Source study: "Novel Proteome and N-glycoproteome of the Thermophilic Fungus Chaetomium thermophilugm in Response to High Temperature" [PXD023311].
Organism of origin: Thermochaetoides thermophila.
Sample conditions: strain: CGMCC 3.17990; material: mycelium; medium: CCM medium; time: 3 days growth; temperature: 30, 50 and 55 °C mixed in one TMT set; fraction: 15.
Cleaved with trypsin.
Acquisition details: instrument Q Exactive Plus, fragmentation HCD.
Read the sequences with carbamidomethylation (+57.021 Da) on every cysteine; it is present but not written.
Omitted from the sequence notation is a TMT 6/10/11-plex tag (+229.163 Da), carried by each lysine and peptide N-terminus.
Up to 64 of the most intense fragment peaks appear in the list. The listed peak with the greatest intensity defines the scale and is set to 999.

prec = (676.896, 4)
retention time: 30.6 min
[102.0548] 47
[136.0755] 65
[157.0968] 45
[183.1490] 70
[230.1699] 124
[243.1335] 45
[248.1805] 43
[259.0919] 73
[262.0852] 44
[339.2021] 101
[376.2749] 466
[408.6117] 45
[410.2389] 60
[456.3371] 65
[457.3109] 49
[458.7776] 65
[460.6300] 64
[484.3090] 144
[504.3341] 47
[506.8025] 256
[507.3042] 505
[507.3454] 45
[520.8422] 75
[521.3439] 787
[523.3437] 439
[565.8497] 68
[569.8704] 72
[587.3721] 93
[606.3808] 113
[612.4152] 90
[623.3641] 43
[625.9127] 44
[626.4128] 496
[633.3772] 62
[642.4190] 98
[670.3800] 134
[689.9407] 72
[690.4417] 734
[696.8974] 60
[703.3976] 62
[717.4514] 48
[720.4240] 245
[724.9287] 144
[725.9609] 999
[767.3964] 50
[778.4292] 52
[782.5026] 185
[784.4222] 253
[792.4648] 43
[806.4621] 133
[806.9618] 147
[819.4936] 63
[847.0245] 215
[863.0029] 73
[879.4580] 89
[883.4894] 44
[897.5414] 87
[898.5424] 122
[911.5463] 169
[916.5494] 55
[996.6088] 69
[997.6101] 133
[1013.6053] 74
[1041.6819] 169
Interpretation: KLNVQPIQAIEEVNM[Oxidation]FK
Estimated confidence: almost certain
Chemical formula: C114[13C]12H209N26[15N]3O33S; Intensity explained: 64%; Protein: Nascent polypeptide-associated complex subunit beta (CTHT_0014390, G0S1Q0); Stretches of unproven order: K1-V4
Interpreted peaks:
102.0548,imm(E)
230.1699,whole tag
243.1335,internal-IE
259.0919,internal-EE
262.0852,internal-NM[Oxidation]
339.2021,internal-QPI
376.2749,y1
410.2389,internal-PIQA
457.3109,b4++
521.3439,b5++
523.3437,y2
569.8704,b6++
606.3808,y3-CH4SO
626.4128,b7++
670.3800,y3
690.4417,b8++
717.4514,b9-NH3++
720.4240,y4-CH4SO
725.9609,b9++
767.3964,y4-NH3
782.5026,b10++
784.4222,y4
819.4936,y5-CH4SO
847.0245,b11++
883.4894,y5
911.5463,b12++
1041.6819,b5